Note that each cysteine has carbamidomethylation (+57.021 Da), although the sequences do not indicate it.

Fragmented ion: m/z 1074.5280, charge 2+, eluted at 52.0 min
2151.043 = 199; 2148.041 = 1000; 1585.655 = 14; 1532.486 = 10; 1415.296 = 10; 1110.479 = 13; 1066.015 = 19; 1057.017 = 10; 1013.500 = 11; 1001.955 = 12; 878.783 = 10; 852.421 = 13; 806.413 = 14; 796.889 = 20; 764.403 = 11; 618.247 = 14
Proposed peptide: NEALQHIETGYQNQLAYR
Confidence: weak, 60%
Precursor neutral mass: 2147.041 Da
Marked peaks: y6+ at 764.403, y13++ at 796.889, b7+ at 806.413, y14-NH3++ at 852.421, precursor-NH3++ at 1066.015, precursor+ at 2148.041

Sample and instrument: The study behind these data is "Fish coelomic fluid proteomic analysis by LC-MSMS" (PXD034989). Digestion was done with trypsin. Instrument used: timsTOF Pro.